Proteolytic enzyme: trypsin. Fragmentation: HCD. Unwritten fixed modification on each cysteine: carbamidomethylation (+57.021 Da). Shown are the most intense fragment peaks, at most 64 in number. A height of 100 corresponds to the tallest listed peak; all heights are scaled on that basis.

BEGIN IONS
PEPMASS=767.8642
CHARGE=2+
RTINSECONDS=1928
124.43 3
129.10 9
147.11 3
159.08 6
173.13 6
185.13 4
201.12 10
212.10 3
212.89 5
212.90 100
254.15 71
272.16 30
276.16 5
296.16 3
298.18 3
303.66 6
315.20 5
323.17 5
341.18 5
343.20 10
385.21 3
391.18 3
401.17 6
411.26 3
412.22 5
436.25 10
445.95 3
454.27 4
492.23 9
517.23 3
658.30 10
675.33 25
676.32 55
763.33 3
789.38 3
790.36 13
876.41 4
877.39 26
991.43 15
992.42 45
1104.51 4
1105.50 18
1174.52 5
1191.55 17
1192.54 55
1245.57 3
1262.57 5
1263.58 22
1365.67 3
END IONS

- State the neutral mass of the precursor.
  Computed: 1533.714 Da. Method: (m/z − 1.00728) × 2.

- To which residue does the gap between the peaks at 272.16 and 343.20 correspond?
  The gap equals 71.04 and corresponds to alanine (A), which has a residue mass of 71.04.

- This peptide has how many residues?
  The peptide has 15 residues.

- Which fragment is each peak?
  y1+ +K = 147.11; y2+ +E = 276.16; y3+ +N(+0.98) = 391.18; y4+ +T = 492.23; y6+ +PS = 676.32; y7+ +N = 790.36; y8+ +S = 877.39; y9+ +D = 992.42; y10+ +L = 1105.50; y11+ +S = 1192.54; y12+ +A = 1263.58; b2+ +AS = 159.08; b3+ +L = 272.16; b4+ +A = 343.20; y1-H2O+ = 129.10; y6-H2O+ = 658.30; y11-H2O+ = 1174.52; b3-H2O+ = 254.15; b5-H2O+ = 412.22; a4+ = 315.20; internal SL-CO = 173.13; internal LA = 185.13; internal SL = 201.12; internal NP = 212.10; internal PSTN(+0.98) = 401.17

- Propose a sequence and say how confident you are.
  ASLASLDSNPSTN(+0.98)EK (99%)

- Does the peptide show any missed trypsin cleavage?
  There are none.

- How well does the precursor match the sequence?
  m/z calculated: 767.8652. Resulting error: -1.3 ppm.